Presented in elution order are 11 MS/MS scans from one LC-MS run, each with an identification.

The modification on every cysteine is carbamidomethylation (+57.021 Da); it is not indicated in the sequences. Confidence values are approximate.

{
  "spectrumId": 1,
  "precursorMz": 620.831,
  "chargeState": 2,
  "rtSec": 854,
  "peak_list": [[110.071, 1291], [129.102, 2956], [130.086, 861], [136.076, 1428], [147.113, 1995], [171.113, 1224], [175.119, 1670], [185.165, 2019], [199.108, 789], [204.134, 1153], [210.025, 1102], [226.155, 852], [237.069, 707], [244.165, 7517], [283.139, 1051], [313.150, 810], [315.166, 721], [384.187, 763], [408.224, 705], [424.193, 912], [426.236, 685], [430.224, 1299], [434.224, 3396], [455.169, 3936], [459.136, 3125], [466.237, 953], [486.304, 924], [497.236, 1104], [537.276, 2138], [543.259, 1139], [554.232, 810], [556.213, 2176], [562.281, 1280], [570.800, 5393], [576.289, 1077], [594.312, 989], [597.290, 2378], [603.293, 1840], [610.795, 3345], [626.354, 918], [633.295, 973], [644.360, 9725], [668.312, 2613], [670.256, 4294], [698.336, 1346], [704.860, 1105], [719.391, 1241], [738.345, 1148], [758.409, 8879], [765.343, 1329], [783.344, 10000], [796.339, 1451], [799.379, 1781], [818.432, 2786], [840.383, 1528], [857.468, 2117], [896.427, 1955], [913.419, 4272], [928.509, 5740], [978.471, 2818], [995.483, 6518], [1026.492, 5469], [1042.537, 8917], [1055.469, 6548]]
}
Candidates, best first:
1. TPNAVNPITEGK: 99%
Share of listed intensity explained: 27%; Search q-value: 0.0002; Protein match: Superoxide dismutase (PPAR00522_LOCUS9957, A0A7S0YJF9); Protein positions: 180-191
Peak labels: y1-H2O at 129.102, y1-NH3 at 130.086, y1 at 147.113, a2 at 171.113, b2 at 199.108, y2 at 204.134, internal-PNA at 283.139, b3 at 313.150, y3-H2O at 315.166, b4 at 384.187, internal-NPIT at 426.236, y4 at 434.224, y6-H2O at 626.354, y6 at 644.360, y7 at 758.409, y8 at 857.468, y9 at 928.509

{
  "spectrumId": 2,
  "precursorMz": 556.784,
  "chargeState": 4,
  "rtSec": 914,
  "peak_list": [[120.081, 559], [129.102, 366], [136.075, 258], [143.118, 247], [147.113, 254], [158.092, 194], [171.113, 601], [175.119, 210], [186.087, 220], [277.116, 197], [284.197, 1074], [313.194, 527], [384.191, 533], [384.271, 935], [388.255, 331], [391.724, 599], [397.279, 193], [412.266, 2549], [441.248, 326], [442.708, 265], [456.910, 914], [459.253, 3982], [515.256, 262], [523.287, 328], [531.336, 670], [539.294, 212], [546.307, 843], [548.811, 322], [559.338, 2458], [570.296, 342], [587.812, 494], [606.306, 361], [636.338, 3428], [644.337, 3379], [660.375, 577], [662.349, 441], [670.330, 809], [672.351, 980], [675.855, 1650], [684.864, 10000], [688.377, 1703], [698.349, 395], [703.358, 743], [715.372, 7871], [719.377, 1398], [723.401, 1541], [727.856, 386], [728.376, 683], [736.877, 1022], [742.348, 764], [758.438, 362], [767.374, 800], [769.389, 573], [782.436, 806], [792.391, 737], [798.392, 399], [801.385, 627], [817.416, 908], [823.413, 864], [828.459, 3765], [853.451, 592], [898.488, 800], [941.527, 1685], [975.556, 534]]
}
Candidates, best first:
1. RGVVFEETQRPGTPM(+15.99)YNVK: 99%
Share of listed intensity explained: 19%; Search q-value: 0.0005; Protein match: Elongation factor Tu, chloroplastic (PPAR00522_LOCUS3207, A0A6U0UDS7); Protein positions: 754-772
Peak labels: immonium F at 120.081, y1-H2O at 129.102, immonium Y at 136.075, y1 at 147.113, b3 at 313.194, y6++ at 384.191, a4 at 384.271, b4 at 412.266, b9-NH3++ at 515.256, y4 at 523.287, a5 at 531.336, b5 at 559.338, b6 at 688.377, y6 at 767.374, b14-NH3++ at 769.389, b7 at 817.416

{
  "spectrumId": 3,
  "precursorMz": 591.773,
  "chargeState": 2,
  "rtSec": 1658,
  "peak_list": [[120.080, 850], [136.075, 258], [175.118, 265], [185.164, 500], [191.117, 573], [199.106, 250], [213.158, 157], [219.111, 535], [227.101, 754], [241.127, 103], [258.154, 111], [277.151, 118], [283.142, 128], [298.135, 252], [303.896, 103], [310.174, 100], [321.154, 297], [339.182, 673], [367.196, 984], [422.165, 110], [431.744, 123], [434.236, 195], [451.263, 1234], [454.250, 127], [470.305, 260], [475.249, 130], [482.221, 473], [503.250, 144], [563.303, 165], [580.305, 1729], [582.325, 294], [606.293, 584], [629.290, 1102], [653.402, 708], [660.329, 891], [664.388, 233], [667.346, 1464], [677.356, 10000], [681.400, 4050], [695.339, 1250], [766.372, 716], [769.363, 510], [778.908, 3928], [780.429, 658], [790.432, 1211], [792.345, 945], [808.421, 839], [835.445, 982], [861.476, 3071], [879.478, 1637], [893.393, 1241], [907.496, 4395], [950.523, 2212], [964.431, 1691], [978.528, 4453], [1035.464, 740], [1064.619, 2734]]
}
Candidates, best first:
1. FAATYFDGYK: 90%
Share of listed intensity explained: 15%; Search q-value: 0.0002; Protein match: Acetyl-coenzyme A synthetase (PPAR00522_LOCUS11893, A0A6U0VSC6); Protein positions: 506-515
Peak labels: immonium F at 120.080, immonium Y at 136.075, a2 at 191.117, b2 at 219.111, y2 at 310.174, y3 at 367.196, y4 at 482.221, y5 at 629.290, y6 at 792.345, y7 at 893.393, y8 at 964.431, y9 at 1035.464

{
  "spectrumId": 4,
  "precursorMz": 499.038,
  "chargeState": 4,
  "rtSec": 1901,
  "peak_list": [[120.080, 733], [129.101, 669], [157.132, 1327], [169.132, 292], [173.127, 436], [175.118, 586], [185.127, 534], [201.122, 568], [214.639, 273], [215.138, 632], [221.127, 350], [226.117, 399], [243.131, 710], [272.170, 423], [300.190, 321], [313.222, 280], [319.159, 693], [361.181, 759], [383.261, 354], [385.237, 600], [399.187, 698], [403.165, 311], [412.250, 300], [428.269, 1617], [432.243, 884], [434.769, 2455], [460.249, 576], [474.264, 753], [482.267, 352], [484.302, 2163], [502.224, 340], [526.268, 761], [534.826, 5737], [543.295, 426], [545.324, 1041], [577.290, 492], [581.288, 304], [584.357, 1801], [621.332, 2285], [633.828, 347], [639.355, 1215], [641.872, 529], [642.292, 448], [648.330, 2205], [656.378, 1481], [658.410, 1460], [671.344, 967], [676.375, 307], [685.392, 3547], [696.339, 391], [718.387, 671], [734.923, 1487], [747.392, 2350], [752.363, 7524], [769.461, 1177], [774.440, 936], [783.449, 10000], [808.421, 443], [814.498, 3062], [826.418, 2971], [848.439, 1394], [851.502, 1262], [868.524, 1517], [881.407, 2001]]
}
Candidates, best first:
1. ALDKPVSDVTVVILDRPR: 99%
Share of listed intensity explained: 44%; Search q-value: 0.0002; Protein match: Fructose-bisphosphatase (PPAR00522_LOCUS13262, A0A7S0V5S2); Protein positions: 126-143
Peak labels: a2 at 157.132, internal-VT-CO at 173.127, y1 at 175.118, b2 at 185.127, internal-VT at 201.122, y3++ at 214.639, y2 at 272.170, internal-VTV at 300.190, y6++ at 385.237, internal-PVSD at 399.187, internal-KPVS at 412.250, y3 at 428.269, y7++ at 434.769, internal-LDRP at 482.267, y8++ at 484.302, y4-NH3 at 526.268, y9++ at 534.826, y4 at 543.295, y10++ at 584.357, y5-NH3 at 639.355, y11++ at 641.872, y5 at 656.378, y12++ at 685.392, y13++ at 734.923, y6 at 769.461, b8-H2O at 808.421, b8 at 826.418, y7-NH3 at 851.502, y7 at 868.524

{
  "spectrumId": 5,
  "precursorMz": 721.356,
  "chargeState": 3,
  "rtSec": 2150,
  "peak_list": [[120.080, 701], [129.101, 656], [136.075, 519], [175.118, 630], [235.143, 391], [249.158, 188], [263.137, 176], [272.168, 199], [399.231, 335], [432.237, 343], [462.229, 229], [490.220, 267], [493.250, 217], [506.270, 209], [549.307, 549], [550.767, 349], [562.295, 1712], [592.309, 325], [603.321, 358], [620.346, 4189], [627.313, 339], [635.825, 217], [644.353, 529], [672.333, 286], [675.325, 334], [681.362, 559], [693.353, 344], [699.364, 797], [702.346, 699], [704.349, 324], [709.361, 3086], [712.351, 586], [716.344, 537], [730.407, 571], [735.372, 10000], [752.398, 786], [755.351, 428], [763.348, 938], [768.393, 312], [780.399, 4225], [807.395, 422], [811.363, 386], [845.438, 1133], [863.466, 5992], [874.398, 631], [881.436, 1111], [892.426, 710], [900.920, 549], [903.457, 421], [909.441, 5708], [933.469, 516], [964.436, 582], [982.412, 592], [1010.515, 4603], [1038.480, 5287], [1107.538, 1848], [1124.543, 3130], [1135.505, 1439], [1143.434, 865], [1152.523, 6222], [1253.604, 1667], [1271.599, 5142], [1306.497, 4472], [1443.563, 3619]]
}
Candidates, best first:
1. RIEYFAEENFKDANLFR: 99%
Share of listed intensity explained: 57%; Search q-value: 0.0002; Protein match: Uncharacterized protein (PPAR00522_LOCUS16799, A0A7S0VD87); Protein positions: 16-32
Peak labels: immonium F at 120.080, immonium Y at 136.075, y1 at 175.118, b3 at 399.231, y7++ at 432.237, internal-FKDA at 462.229, y4 at 549.307, b4 at 562.295, y5-NH3 at 603.321, y5 at 620.346, y10++ at 627.313, a5 at 681.362, b5 at 709.361, y6 at 735.372, a6 at 752.398, b12-NH3++ at 763.348, b6 at 780.399, y7 at 863.466, b7 at 909.441, b8 at 1038.480, b9-NH3 at 1135.505, b9 at 1152.523

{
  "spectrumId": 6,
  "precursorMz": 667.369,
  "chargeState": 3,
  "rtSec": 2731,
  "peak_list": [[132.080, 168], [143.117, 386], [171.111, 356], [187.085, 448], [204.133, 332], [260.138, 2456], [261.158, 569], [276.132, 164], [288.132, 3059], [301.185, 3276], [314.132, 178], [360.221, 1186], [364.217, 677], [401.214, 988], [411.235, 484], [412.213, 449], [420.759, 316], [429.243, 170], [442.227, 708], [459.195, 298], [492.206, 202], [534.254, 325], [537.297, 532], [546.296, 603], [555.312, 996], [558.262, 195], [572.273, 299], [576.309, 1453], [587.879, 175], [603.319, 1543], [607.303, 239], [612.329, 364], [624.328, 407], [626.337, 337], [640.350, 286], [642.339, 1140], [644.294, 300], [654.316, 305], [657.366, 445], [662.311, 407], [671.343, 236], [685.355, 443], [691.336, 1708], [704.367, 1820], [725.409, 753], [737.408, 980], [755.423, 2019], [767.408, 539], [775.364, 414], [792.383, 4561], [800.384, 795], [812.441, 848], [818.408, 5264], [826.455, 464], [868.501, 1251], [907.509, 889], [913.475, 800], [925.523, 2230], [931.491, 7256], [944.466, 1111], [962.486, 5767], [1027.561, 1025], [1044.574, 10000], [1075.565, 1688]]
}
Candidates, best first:
1. VAPTDKLSILGLTDFQPGK: 99%
Share of listed intensity explained: 37%; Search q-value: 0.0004
Peak labels: a2 at 143.117, b2 at 171.111, y2 at 204.133, y3 at 301.185, internal-PTD at 314.132, y4-NH3 at 412.213, y4 at 429.243, internal-PTDK at 442.227, internal-TDFQ at 492.206, internal-PTDKL at 555.312, y5 at 576.309, b6 at 612.329, internal-PTDKLS at 642.339, y6 at 691.336, b7 at 725.409, y7-NH3 at 775.364, y7 at 792.383, b8 at 812.441, b9-H2O at 907.509, b9 at 925.523, y9-H2O at 944.466, y9 at 962.486, y10 at 1075.565

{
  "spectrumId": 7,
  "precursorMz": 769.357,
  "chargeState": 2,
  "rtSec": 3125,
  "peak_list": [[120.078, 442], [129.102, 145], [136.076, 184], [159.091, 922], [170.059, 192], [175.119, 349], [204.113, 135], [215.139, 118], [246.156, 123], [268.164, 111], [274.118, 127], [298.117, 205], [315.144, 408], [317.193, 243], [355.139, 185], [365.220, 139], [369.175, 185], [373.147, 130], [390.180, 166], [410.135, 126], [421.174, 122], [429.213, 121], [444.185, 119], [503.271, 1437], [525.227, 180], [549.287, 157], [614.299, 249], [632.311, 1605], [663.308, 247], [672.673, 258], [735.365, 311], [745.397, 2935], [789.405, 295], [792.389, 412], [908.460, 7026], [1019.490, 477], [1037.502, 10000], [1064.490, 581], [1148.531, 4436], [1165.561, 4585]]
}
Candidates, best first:
1. ADWQEYLEWAAR: 99%
Share of listed intensity explained: 89%; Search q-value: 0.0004; Protein match: 5-methyltetrahydropteroyltriglutamate--homocysteine S-methyltransferase (PPAR00522_LOCUS6265, A0A7S0UVU7); Protein positions: 646-657
Peak labels: immonium Y at 136.076, immonium W at 159.091, y1 at 175.119, y2 at 246.156, internal-WQ at 315.144, y3 at 317.193, b3-H2O at 355.139, b3 at 373.147, internal-QEY at 421.174, internal-LEW at 429.213, internal-WQE at 444.185, y4 at 503.271, y5-H2O at 614.299, y5 at 632.311, y6 at 745.397, y7 at 908.460, y8-H2O at 1019.490, y8 at 1037.502, y9-NH3 at 1148.531, y9 at 1165.561

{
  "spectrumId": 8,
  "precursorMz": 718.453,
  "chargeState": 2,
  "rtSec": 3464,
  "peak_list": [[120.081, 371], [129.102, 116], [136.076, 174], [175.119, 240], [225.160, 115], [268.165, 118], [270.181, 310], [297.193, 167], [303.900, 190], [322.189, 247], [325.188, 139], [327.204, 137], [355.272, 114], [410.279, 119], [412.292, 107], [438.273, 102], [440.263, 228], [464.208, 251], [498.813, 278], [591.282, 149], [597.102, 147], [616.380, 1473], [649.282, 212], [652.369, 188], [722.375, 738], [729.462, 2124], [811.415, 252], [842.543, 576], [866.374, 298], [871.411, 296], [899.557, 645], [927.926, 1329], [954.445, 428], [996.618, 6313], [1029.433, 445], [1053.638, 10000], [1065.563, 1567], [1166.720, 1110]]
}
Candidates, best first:
1. VGLLGPGLIGSALLR: 99%
Share of listed intensity explained: 74%; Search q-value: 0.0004; Protein match: Homoserine dehydrogenase (PPAR00522_LOCUS6714, A0A7S0YDF7); Protein positions: 5-19
Peak labels: a2 at 129.102, y1 at 175.119, internal-LGP at 268.165, b3 at 270.181, internal-LGPG at 325.188, internal-PGLIG at 438.273, y10++ at 498.813, y6 at 616.380, y7 at 729.462, y8 at 842.543, y9 at 899.557, y10 at 996.618, y11 at 1053.638, y12 at 1166.720

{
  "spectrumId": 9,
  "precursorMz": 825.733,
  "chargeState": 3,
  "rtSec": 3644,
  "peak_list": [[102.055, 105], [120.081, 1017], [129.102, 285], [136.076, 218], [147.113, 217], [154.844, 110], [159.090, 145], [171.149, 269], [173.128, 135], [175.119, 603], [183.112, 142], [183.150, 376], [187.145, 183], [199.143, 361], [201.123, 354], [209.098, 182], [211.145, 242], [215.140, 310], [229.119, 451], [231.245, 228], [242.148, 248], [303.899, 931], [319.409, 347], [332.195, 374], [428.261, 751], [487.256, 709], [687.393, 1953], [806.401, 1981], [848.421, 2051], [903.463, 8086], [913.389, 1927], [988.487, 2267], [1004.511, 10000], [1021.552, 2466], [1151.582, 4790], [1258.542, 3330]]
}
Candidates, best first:
1. KDFTIENFEEAFTSENWIVR: 90%
Share of listed intensity explained: 61%; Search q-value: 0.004; Protein match: STT3/PglB/AglB core domain-containing protein (PPAR00522_LOCUS9186, A0A7S0YF07); Protein positions: 234-253
Peak labels: immonium E at 102.055, immonium F at 120.081, immonium W at 159.090, y1 at 175.119, internal-TI-CO at 187.145, internal-TI at 215.140, y5 at 687.393, b7 at 848.421, y7 at 903.463, y8 at 1004.511, y9 at 1151.582

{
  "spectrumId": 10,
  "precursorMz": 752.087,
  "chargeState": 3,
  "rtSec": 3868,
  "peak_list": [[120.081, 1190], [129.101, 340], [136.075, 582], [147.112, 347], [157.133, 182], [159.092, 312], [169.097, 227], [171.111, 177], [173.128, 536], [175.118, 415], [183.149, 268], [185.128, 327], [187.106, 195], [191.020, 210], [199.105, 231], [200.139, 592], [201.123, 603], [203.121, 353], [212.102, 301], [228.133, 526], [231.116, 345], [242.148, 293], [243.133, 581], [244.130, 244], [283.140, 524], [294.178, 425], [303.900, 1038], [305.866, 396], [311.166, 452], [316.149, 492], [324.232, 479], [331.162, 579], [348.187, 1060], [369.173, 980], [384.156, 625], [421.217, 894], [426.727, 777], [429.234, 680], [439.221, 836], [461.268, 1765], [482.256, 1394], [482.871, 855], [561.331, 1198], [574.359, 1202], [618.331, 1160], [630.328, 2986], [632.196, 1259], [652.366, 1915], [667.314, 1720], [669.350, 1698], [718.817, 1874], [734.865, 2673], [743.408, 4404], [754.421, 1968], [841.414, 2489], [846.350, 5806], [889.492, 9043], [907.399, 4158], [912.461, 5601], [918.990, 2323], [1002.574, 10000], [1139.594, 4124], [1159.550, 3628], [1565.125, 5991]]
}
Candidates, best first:
1. VMGKDVPNAINILSDILLNSK: 99%
Share of listed intensity explained: 47%; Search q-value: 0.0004; Protein match: mitochondrial processing peptidase (PPAR00522_LOCUS13793, A0A7S0V6E6); Protein positions: 146-166
Peak labels: y1-H2O at 129.101, y1 at 147.112, internal-AI-CO at 157.133, internal-LS-CO at 173.128, internal-AI at 185.128, internal-IN-CO at 200.139, internal-LS at 201.123, a2 at 203.121, internal-PN at 212.102, internal-IN at 228.133, b2 at 231.116, internal-KD at 244.130, internal-PNA at 283.140, internal-LSD at 316.149, y3-NH3 at 331.162, y3 at 348.187, b8++ at 421.217, internal-ILSD at 429.234, y4 at 461.268, y5 at 574.359, b12-NH3++ at 618.331, b6 at 630.328, b8 at 841.414, y8 at 889.492, b9 at 912.461, y9 at 1002.574, b11 at 1139.594

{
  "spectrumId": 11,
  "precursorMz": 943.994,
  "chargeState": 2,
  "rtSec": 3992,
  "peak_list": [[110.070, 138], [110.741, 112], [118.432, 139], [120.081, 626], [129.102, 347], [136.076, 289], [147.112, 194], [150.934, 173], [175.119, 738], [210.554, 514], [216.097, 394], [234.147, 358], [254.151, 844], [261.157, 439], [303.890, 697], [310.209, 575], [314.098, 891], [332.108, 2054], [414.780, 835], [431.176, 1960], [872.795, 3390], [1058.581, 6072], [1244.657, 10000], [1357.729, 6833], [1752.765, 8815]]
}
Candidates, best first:
1. DTDVVLWDVLSEAGLVR: 90%
Share of listed intensity explained: 46%; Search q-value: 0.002; Protein match: Guanine nucleotide-binding protein subunit beta-like protein (PPAR00522_LOCUS21125, A0A7S0VJW2); Protein positions: 131-147
Peak labels: y1 at 175.119, b3-H2O at 314.098, b3 at 332.108, b4 at 431.176, y10 at 1058.581, y11 at 1244.657

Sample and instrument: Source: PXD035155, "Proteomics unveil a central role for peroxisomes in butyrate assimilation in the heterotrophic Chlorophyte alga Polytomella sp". Sample source (organism): Polytomella sp. SAG 198.80. Recorded for this sample: strain: SAG 198.80; material: cells; medium: HAP medium with acetate (1 gC/L); time: exponential growth phase. Digestion enzyme: trypsin. Mass spectrometer used: Q Exactive HF.